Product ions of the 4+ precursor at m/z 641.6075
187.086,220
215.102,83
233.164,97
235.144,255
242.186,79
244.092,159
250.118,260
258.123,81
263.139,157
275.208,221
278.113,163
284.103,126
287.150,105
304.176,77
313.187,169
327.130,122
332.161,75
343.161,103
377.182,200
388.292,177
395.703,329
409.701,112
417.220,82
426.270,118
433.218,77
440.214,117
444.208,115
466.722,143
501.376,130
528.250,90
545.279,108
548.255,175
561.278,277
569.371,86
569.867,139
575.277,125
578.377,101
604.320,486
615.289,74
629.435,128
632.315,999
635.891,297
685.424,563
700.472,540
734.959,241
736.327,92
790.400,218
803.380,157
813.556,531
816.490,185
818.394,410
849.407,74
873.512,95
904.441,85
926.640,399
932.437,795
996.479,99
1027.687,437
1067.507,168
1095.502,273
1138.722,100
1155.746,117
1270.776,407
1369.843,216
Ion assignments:
632.315  b5
932.437  b7
685.424  y12(2+)
700.472  y6
813.556  y7
604.320  a5
1027.687  y9
818.394  b6
1270.776  y11
926.640  y8
635.891  y11(2+)
561.278  b4
1095.502  b8
250.118  internal NY-CO
235.144  internal YV-CO
734.959  y13(2+)
275.208  y2
790.400  a6
1369.843  y12
377.182  internal NYV
816.490  y14(2+)
388.292  y3
548.255  b8(2+)
313.187  internal LAQ
1067.507  a8
278.113  internal NY
244.092  internal DQ
263.139  internal YV
466.722  b7(2+)
569.867  y10-NH3(2+)
501.376  y4
629.435  y5
426.270  internal LLAQ
1155.746  y10
444.208  internal VDQT
409.701  b6(2+)
287.150  b2-NH3
343.161  internal VDQ
578.377  y10(2+)
1138.722  y10-NH3
873.512  y15(2+)
569.371  y10-H2O(2+)
904.441  a7
215.102  internal VD
258.123  internal AW
242.186  internal LK
304.176  b2
433.218  b3
615.289  b5-NH3
Match: FREQAWNYVVDQTLLAQLLKK - 99%
Modified residues: none; Elemental formula: C119H187N31O32; Theoretical neutral mass: 2562.3958 Da; Precursor error: +2.0 ppm; Explained intensity: 86%; Bonds covered: 18 of 20; Protein: Peptidyl-prolyl cis-trans isomerase, PpiC-type (CT0203, Q8KFW7); Protein positions: 85-105; Organism: Chlorobaculum tepidum; Residues whose order the peaks leave open: F1-R2

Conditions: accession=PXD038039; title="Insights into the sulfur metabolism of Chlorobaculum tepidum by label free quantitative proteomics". Organism: Chlorobaculum tepidum TLS. Conditions of this sample: material: whole cell lysate; time: 40 hours post incubation. Digestion of the proteins employed trypsin. Fragmented using HCD.